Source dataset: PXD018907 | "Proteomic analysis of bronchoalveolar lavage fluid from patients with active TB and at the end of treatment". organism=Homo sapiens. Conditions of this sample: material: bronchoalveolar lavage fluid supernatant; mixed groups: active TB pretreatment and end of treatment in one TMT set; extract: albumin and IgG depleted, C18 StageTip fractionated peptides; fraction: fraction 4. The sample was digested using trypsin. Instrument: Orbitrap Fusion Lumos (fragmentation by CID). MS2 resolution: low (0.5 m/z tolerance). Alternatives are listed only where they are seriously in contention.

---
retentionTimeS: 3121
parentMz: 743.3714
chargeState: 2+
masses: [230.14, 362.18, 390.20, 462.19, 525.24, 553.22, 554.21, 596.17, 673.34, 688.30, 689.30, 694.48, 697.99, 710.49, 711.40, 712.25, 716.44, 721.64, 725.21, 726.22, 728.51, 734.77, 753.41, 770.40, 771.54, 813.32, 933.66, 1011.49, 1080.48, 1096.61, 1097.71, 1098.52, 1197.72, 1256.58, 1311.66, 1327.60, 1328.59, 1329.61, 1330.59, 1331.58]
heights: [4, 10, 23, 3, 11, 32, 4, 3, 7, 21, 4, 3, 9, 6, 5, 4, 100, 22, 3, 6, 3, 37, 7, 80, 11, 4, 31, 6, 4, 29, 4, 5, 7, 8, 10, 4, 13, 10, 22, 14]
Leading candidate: [+229.1629]-C[+57.0215]YYPPTSVNR
Estimated confidence: confident
Alternatives: none close
Modifications: a TMT 6/10/11-plex tag on the N-terminus and carbamidomethylation on C1; Calculated mass: 1484.7285 Da; Backbone bonds with an ion: 8 of 9; From protein: Polymeric immunoglobulin receptor (PIGR, P01833)
Assignments:
a1: 362.18
b1: 390.20
a2: 525.24
b2: 553.22
b2 13C: 554.21
y6: 673.34
a3: 688.30
b3: 716.44
prec-18^2: 734.77
y7-17: 753.41
y7: 770.40
y7 13C: 771.54
b4: 813.32
y8: 933.66
b6: 1011.49
b7-18: 1080.48
y9: 1096.61
y9 13C: 1097.71
b7: 1098.52
b8: 1197.72
b9: 1311.66